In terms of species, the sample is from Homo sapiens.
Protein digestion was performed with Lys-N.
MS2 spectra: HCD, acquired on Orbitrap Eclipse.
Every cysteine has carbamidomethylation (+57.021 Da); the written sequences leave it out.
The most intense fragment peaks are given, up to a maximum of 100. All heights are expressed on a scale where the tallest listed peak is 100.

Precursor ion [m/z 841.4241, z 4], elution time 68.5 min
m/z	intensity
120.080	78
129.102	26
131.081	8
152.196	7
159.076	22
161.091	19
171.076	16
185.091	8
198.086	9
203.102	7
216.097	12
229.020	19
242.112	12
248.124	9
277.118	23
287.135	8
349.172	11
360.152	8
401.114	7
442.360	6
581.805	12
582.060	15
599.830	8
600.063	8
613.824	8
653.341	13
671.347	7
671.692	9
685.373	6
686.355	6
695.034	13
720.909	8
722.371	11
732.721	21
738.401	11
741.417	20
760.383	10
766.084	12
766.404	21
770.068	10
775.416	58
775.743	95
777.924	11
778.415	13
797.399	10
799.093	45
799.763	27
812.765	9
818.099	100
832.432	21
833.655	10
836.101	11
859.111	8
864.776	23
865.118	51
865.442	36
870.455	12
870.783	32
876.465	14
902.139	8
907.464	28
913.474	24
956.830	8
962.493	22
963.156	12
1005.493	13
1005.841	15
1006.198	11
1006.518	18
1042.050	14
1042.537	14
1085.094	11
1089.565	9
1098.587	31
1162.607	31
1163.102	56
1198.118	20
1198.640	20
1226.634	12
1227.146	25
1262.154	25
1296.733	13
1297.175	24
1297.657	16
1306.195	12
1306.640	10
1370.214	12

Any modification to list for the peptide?
No.

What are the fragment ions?
161.091 y2 +AA; 248.124 y3 +S; 349.172 y4 +T; 741.417 b6; 777.924 b13^2; 1006.518 b17^2; 671.347 b17^3; 1042.050 b18^2 +A; 695.034 b18^3; 1098.587 b19^2 +L; 732.721 b19^3; 1162.607 b20^2 +Q; 775.416 b20^3; 1198.118 b21^2 +A; 799.093 b21^3; 1226.634 b22^2 +G; 818.099 b22^3; 1262.154 b23^2 +A; 870.783 b24^3 +S; 913.474 b25^3 +Q; 962.493 b26^3 +F; 1005.493 b27^3 +E; 1089.565 b19-H2O^2; 1297.175 b24-NH3^2; 131.081 AS-CO internal; 159.076 AS internal; 198.086 SQ-H2O internal; 216.097 SQ internal; 277.118 FE internal; 287.135 ASQ internal; 120.080 immonium F; 775.743 b20^3 13C; 1163.102 b20^2 13C; 1227.146 b22^2 13C

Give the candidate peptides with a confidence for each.
KVLERDQKLSELDDRADALQAGASQFETSAA
Probability correct: 0.99